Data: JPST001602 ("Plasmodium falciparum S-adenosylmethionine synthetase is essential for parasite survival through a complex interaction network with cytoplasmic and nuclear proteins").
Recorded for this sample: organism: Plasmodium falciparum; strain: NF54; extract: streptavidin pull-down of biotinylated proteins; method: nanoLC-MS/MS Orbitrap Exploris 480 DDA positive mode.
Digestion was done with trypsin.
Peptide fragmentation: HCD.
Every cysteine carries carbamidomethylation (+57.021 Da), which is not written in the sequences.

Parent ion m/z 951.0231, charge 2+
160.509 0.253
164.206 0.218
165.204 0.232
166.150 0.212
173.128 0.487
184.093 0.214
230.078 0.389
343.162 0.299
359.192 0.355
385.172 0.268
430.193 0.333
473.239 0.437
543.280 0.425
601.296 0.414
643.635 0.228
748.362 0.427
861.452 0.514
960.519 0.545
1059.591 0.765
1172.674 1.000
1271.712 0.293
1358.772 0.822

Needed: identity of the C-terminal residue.
The residue is lysine (K).

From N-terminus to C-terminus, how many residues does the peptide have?
17 residues long.

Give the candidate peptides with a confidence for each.
- SLDNLSVLVVIFQNPDK, probability 99%

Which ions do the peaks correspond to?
{"a2": 173.128, "DN internal": 230.078, "LDN internal": 343.162, "y3": 359.192, "b4": 430.193, "y4": 473.239, "b5": 543.280, "y5": 601.296, "y6": 748.362, "y7": 861.452, "y8": 960.519, "y9": 1059.591, "y10": 1172.674, "y12": 1358.772}

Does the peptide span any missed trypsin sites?
It has none.

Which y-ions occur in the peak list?
y3, y4, y5, y6, y7, y8, y9, y10 and y12.

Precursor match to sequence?
The calculated value is m/z 951.0226, and the resulting error is +0.6 ppm.

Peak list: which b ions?
b4 and b5.